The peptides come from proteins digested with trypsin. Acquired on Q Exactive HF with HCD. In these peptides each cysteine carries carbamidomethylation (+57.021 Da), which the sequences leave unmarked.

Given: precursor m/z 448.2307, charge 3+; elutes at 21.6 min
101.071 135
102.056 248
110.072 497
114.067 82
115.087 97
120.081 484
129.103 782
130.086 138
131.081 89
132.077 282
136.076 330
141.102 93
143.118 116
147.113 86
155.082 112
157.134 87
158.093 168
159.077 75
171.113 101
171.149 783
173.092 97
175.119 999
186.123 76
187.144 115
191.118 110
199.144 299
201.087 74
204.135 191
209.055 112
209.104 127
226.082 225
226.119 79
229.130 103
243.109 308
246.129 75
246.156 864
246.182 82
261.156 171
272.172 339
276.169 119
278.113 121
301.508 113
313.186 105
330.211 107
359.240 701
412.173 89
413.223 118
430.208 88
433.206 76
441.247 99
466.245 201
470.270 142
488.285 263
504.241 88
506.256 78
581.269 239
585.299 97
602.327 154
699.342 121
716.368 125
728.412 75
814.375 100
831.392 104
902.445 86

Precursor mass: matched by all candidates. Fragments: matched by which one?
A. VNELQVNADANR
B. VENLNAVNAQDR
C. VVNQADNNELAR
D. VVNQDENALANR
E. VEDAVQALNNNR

C
Matched b and y ions by option: 1 for A, 1 for B, 10 for C, 5 for D and 1 for E.

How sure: confident
Fragment assignments:
- 101.071: imm(Q)
- 102.056: imm(E)
- 158.093: y1-NH3
- 171.149: a2
- 175.119: y1
- 199.144: b2
- 229.130: y2-NH3
- 243.109: NQ internal
- 246.156: y2
- 313.186: b3
- 359.240: y3
- 441.247: b4
- 470.270: y4-H2O
- 488.285: y4
- 585.299: y5-NH3
- 602.327: y5
- 699.342: y6-NH3
- 716.368: y6
- 814.375: y7-NH3
- 831.392: y7